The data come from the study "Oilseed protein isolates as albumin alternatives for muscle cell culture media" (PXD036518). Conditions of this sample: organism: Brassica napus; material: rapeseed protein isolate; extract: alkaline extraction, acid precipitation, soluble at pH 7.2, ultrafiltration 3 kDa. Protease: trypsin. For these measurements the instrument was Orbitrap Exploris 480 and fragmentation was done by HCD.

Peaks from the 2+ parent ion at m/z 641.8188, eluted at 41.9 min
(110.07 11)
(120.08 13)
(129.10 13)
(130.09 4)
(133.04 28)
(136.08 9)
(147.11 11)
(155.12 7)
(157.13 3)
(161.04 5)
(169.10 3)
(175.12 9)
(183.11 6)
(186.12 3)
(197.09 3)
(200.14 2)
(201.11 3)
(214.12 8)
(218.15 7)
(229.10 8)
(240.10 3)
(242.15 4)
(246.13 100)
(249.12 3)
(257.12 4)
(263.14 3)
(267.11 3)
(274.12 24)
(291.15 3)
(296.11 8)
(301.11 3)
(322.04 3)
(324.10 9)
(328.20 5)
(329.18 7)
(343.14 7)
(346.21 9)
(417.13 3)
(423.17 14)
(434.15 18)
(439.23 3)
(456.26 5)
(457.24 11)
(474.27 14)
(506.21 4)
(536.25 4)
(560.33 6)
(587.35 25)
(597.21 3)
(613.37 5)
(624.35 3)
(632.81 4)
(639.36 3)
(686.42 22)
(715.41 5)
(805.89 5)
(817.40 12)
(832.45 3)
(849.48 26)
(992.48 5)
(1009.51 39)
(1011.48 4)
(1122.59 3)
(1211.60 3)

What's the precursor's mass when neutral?
It comes to 1281.623 Da, via (m/z − 1.00728) × 2.

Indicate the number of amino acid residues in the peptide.
The peptide has 10 residues.

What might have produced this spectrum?
C(+57.02)LC(+57.02)YVIQQAK (99%)

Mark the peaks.
147.11 -> y1, 218.15 -> y2, 346.21 -> y3, 474.27 -> y4, 587.35 -> y5, 686.42 -> y6, 849.48 -> y7, 1009.51 -> y8, 1122.59 -> y9, 274.12 -> b2, 434.15 -> b3, 597.21 -> b4, 129.10 -> y1-H2O, 130.09 -> y1-NH3, 200.14 -> y2-H2O, 328.20 -> y3-H2O, 329.18 -> y3-NH3, 456.26 -> y4-H2O, 457.24 -> y4-NH3, 832.45 -> y7-NH3, 992.48 -> y8-NH3, 133.04 -> a1, 246.13 -> a2, 632.81 -> precursor-H2O 2+, 242.15 -> int. IQ, 257.12 -> int. QQ, 263.14 -> int. YV, 296.11 -> int. C(+57.02)Y-CO, 324.10 -> int. C(+57.02)Y, 423.17 -> int. C(+57.02)YV, 536.25 -> int. LC(+57.02)YV, 136.08 -> Y immonium

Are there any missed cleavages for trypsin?
Count: 0.

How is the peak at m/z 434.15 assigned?
For m/z 434.15, the assignment is b3: the first 3 residues (CLC), charge 1+.